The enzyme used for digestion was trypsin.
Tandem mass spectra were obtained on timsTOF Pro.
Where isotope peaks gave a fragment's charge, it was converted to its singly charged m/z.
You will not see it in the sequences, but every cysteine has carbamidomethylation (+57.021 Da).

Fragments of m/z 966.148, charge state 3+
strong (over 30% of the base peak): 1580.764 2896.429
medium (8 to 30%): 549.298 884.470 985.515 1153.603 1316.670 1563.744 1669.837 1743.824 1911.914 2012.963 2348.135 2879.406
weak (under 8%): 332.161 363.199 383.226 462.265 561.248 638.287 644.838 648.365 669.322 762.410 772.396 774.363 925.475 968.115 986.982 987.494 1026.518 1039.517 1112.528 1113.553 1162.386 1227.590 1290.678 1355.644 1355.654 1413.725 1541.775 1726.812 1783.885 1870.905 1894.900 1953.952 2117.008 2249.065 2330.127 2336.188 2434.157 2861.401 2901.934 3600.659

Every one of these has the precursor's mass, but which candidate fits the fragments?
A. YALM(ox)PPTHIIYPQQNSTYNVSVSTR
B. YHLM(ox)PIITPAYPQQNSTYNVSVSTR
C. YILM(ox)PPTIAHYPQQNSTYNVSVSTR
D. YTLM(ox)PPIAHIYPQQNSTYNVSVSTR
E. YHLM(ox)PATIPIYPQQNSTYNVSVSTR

B; YHLM(ox)PIITPAYPQQNSTYNVSVSTR. The matched b and y ions number 22 for A, 27 for B, 21 for C, 21 for D and 24 for E.

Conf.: 99%
Identified fragments:
- 363.199: y3 +STR
- 462.265: y4 +V
- 549.298: y5 +S
- 648.365: y6 +V
- 762.410: y7 +N
- 925.475: y8 +Y
- 1026.518: y9 +T
- 1113.553: y10 +S
- 1227.590: y11 +N
- 1355.654: y12 +Q
- 1580.764: y14 +PQ
- 1743.824: y15 +Y
- 1911.914: y17 +PA
- 2012.963: y18 +T
- 2336.188: y21 +PII
- 561.248: b4
- 884.470: b7 +PII
- 985.515: b8 +T
- 1153.603: b10 +PA
- 1316.670: b11 +Y
- 1413.725: b12 +P
- 1541.775: b13 +Q
- 1669.837: b14 +Q
- 1783.885: b15 +N
- 1870.905: b16 +S
- 2249.065: b19 +TYN
- 2348.135: b20 +V
- 669.322: y12-18^2
- 1563.744: y14-17
- 1726.812: y15-17
- 1894.900: y17-17
- 1953.952: b17-18
- 2117.008: b18-18
- 2330.127: b20-18
- 2896.429: parent
- 332.161: internal PAY
- 383.226: internal ITPA